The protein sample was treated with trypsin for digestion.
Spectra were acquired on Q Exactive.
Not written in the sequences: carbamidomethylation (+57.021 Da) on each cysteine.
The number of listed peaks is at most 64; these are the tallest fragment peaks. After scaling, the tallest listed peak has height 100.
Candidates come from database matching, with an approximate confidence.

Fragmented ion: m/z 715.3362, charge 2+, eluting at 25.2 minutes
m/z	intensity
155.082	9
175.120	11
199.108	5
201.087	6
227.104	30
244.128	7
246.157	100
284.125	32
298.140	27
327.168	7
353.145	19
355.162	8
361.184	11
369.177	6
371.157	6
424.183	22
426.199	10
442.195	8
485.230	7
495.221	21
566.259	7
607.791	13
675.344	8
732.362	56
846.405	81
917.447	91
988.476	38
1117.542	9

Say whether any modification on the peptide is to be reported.
No, none to report.

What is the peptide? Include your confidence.
ASGPEAANGTNVDAR (confidence 0.99)

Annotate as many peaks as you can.
246.157  y2
917.447  y9
846.405  y8
732.362  y7
988.476  y10
284.125  internal-GPE
227.104  internal-PE
298.140  internal-PEA
424.183  b5-H2O
495.221  b6-H2O
607.791  y12^2
175.120  y1
361.184  y3
155.082  internal-GP
675.344  y6
355.162  internal-GPEA
442.195  b5
566.259  b7-H2O
369.177  internal-PEAA
371.157  internal-SGPE
201.087  internal-EA
199.108  internal-PE-CO

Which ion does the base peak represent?
The signal at m/z 246.157 corresponds to y2, namely the last 2 residues (AR), charge 1+.